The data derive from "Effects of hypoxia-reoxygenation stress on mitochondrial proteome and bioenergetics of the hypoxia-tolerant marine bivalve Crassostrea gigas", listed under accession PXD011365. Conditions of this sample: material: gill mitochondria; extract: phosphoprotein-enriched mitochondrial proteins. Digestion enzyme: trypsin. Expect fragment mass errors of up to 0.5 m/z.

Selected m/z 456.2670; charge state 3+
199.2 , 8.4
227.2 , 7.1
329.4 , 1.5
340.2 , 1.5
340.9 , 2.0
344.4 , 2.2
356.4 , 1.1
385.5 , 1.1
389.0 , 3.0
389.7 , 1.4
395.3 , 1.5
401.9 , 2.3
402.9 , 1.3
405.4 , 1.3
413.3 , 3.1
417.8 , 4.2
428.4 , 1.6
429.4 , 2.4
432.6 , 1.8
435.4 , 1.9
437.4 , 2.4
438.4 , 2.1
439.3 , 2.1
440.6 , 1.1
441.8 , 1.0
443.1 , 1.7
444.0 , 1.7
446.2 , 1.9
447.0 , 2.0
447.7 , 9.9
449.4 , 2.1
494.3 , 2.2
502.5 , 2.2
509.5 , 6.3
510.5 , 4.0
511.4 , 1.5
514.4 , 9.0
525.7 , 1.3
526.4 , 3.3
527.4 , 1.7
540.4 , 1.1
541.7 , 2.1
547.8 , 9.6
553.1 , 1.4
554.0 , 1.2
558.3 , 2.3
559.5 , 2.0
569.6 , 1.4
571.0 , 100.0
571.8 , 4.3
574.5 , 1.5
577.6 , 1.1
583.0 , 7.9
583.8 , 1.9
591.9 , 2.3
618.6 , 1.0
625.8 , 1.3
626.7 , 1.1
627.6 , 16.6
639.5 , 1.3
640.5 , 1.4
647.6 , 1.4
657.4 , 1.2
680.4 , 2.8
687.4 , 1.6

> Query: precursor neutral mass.
A neutral mass of 1365.779 Da follows from (m/z − 1.00728) × 3.

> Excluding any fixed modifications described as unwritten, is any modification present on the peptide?
No.

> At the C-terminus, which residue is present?
K (lysine).

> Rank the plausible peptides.
ILINMAAGHVSLK
Estimated probability: 0.99
Other contenders: none close

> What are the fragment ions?
a2 199.2; b2 227.2; y10^2+ 514.4; y11^2+ 571.0; y12^2+ 627.6

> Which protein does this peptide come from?
3-oxoacyl-[acyl-carrier-protein] synthase (CGI_10028247, K1PR08), residues 147 to 159 (shared; other genes: 2).

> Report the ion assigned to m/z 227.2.
Peak m/z 227.2 -> b2: the first 2 residues (IL), charge 1+.

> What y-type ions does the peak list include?
y10, y11 and y12.

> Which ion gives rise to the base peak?
m/z 571.0 is identified as y11^2+, representing the last 11 residues (INMAAGHVSLK), charge 2+.